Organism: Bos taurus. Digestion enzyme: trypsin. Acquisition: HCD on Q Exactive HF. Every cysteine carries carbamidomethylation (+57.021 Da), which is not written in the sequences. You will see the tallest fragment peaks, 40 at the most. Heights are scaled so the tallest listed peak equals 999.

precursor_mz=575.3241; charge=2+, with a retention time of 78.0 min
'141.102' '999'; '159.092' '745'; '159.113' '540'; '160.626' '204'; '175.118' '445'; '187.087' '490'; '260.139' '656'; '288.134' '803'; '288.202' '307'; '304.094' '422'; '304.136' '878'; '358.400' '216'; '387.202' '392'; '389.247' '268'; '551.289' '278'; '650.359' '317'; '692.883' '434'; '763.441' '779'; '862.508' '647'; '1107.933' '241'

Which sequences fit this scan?
TWVLVFTQR, 99%

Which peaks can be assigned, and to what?
159.09,W immonium
175.12,y1
260.14,a2
288.13,b2
387.20,b3
551.29,y4
650.36,y5
763.44,y6
862.51,y7

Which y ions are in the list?
y1, y4, y5, y6 and y7.